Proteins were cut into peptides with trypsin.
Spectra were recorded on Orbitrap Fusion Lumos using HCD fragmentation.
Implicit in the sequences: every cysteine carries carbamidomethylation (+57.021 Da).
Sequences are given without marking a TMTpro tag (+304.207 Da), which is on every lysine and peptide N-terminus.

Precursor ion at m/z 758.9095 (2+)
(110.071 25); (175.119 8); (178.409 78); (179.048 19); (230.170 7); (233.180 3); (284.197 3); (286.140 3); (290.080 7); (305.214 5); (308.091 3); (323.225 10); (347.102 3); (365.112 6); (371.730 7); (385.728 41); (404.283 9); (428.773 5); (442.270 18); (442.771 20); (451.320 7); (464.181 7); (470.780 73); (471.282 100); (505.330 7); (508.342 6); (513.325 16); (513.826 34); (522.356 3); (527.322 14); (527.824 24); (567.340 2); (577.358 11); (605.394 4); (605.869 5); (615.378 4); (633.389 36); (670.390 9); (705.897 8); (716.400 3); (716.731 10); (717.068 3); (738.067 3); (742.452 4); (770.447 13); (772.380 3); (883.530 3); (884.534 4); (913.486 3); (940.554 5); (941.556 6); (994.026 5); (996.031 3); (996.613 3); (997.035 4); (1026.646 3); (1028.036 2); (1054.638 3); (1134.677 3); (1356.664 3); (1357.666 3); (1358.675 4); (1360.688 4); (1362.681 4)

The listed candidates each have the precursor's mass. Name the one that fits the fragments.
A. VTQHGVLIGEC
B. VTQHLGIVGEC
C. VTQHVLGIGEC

VTQHLGIVGEC, labeled B. Count the b and y ions that match: 7 for A, 13 for B and 7 for C.

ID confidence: very high
Ions assigned: 470.780 is b6^2+, 633.389 is b3, 110.071 is imm H, 442.771 is b5^2+ iso1, 179.048 is y1, 442.270 is b5^2+, 527.322 is b7^2+, 770.447 is b4, 404.283 is b1, 290.080 is y2-18, 505.330 is b2, 464.181 is y4, 941.556 is b6 iso1, 365.112 is y3, 305.214 is whole tag, 940.554 is b6, 742.452 is a4, 615.378 is b3-18, 605.394 is a3, 883.530 is b5, 286.140 is VGE internal, 308.091 is y2, 347.102 is y3-18, 284.197 is LGI internal